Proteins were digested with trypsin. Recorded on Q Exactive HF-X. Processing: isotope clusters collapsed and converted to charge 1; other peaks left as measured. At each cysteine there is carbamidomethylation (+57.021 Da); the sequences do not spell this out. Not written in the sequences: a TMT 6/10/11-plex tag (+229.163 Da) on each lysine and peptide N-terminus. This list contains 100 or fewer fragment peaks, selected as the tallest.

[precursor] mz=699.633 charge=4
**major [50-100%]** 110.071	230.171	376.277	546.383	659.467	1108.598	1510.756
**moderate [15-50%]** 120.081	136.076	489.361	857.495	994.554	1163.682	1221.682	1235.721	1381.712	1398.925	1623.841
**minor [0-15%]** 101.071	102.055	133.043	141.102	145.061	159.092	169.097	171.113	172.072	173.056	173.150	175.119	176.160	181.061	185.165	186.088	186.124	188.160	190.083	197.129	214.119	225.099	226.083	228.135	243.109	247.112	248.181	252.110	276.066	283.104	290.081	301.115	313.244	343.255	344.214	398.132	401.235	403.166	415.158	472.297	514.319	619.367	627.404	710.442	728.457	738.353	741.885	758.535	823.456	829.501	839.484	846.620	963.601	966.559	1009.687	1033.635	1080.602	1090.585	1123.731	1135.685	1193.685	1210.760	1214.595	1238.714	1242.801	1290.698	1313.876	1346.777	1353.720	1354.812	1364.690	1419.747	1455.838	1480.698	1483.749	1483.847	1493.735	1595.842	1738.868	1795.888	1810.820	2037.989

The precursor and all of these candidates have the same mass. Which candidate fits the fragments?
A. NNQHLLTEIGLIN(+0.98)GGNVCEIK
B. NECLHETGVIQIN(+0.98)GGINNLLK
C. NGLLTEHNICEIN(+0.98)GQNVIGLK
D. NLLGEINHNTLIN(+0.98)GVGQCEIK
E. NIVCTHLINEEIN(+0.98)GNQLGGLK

C = NGLLTEHNICEIN(+0.98)GQNVIGLK.

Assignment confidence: very likely, 95%
Interpreted peaks:
ion	m/z
y1	376.28
y2	489.36
y3	546.38
y4	659.47
y5	758.54
b1	344.21
b2	401.24
b3	514.32
b4	627.40
b5	728.46
b6	857.50
b7	994.55
b8	1108.60
b9	1221.68
b10	1381.71
b11	1510.76
b12	1623.84
b13	1738.87
b14	1795.89
b16	2037.99
b5-H2O	710.44
b6-H2O	839.48
b8-H2O	1090.59
b10-NH3	1364.69
b11-NH3	1493.74
a6	829.50
a7	966.56
a8	1080.60
a9	1193.69
a10	1353.72
a12	1595.84
int. N(+0.98)G-CO	145.06
int. GL	171.11
int. N(+0.98)G	173.06
int. GQ	186.09
int. NV-CO	186.12
int. NV	214.12
int. NI	228.14
int. QN	243.11
int. HN	252.11
int. CE	290.08
int. N(+0.98)GQ	301.12
int. ICE	403.17
int. N(+0.98)GQN	415.16
imm. Q	101.07
imm. E	102.06
imm. H	110.07
imm. C(cam)	133.04
cleaved tag	230.17